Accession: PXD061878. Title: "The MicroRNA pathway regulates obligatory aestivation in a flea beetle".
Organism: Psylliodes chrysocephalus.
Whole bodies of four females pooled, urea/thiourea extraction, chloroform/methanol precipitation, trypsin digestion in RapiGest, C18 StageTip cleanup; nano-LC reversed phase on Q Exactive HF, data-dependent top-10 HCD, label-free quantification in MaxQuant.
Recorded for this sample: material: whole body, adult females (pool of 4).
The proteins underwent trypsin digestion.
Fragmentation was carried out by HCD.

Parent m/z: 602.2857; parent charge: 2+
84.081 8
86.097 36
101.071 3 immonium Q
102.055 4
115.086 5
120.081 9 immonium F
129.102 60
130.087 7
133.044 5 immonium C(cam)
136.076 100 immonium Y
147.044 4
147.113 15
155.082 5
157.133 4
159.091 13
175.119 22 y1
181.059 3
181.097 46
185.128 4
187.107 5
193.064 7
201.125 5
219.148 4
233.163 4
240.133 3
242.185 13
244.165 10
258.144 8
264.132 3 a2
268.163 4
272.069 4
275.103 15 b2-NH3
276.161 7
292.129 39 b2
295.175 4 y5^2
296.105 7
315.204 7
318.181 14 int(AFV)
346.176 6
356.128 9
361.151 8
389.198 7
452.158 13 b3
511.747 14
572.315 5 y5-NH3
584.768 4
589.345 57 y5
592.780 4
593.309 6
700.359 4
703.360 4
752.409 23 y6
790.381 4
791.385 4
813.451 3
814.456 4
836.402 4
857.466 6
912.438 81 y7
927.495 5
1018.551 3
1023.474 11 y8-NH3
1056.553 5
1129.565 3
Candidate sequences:
1. YQC[Carbamidomethyl]YPAFVR (prob. 0.99)
Precursor error: +2.1 ppm | Share of listed intensity explained: 50% | Backbone bonds with an ion: 4 of 8 | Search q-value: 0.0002 | Neutral mass: 1202.557 Da